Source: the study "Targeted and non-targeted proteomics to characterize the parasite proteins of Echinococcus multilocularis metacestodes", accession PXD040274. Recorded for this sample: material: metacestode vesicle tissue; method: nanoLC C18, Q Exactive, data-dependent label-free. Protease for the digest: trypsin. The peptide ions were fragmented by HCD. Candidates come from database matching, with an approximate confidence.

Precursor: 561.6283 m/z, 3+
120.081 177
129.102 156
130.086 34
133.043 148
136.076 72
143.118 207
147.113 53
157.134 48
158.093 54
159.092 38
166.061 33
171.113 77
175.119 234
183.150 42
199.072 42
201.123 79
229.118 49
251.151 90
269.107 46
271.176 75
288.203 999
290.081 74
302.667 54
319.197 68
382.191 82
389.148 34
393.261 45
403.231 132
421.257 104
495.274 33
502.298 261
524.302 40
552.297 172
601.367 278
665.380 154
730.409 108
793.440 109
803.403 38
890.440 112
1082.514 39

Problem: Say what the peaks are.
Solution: 175.119 = y1 +R, 288.203 = y2 +L, 403.231 = y3 +D, 502.298 = y4 +V, 601.367 = y5 +V, 730.409 = y6 +E, 890.440 = y7 +C[+57.0215], 171.113 = b2 +AV, 421.257 = b4 +LH, 552.297 = b5 +M, 665.380 = b6 +L, 793.440 = b7 +Q, 1082.514 = b9 +C[+57.0215]E, 158.093 = y1-17, 271.176 = y2-17, 143.118 = a2, 393.261 = a4, 524.302 = a5, 201.123 = int EV-28, 229.118 = int EV, 251.151 = int LH, 269.107 = int HM, 290.081 = int C[+57.0215]E, 382.191 = int LHM, 389.148 = int C[+57.0215]EV, 495.274 = int LHML, 133.043 = imm(C(cam))

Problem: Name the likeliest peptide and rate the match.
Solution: AVLHMLQC[+57.0215]EVVDLR (confidence 0.99)

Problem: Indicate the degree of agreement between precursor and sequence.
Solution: With a calculated m/z of 561.6287, the error comes to -0.8 ppm.